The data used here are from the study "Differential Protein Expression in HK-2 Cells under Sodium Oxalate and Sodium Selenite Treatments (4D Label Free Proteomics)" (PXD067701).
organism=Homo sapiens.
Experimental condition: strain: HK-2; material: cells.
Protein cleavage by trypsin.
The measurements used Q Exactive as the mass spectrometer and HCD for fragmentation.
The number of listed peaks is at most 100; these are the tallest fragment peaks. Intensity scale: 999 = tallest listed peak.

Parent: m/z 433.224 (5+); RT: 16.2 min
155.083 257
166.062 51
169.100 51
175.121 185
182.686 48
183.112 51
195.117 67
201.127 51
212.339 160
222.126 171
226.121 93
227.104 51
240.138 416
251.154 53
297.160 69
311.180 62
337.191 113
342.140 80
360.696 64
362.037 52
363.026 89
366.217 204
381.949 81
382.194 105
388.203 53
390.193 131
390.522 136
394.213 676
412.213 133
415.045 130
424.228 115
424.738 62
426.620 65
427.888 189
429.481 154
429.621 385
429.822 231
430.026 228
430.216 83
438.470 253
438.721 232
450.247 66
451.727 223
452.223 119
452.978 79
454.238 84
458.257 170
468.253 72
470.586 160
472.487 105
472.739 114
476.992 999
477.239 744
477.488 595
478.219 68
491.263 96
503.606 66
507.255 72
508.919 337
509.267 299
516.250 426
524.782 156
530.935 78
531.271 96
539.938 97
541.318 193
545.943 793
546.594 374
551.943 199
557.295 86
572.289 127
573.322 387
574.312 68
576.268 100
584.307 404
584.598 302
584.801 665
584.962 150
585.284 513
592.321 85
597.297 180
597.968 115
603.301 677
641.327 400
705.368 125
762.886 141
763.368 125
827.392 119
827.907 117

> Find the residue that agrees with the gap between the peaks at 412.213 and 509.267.
The two peaks differ by 97.054; this matches proline (P), residue mass 97.053.

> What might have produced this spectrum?
EKPGPEDKLHEQC[Carbamidomethyl]RPWR
Probability: 99%

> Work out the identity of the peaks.
| m/z | ion |
|---|---|
| 169.100 | b3-18(2+) |
| 175.121 | y1 |
| 240.138 | b2-18 |
| 337.191 | b3-18 |
| 390.193 | y8(3+) |
| 394.213 | b4-18 |
| 412.213 | b4 |
| 427.888 | y9(3+) |
| 429.621 | precursor-18(5+) |
| 429.822 | precursor-17(5+) |
| 430.026 | precursor-17(5+)+i |
| 451.727 | y6(2+) |
| 458.257 | y3 |
| 470.586 | y10(3+) |
| 491.263 | b5-18 |
| 507.255 | y7-18(2+) |
| 508.919 | y11(3+) |
| 509.267 | b5 |
| 516.250 | y7(2+) |
| 551.943 | y12(3+) |
| 557.295 | b10-18(2+) |
| 576.268 | y8-17(2+) |
| 603.301 | y14(3+) |
| 641.327 | y9(2+) |
| 705.368 | y10(2+) |
| 762.886 | y11(2+) |
| 827.392 | y12(2+) |

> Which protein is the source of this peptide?
Folate receptor alpha (FOLR1, P15328), residues 45 to 61.

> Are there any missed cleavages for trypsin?
After K8; 1 in total.

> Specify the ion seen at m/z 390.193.
That peak, m/z 390.193, is y8(3+): the last 8 residues (HEQCRPWR), charge 3+.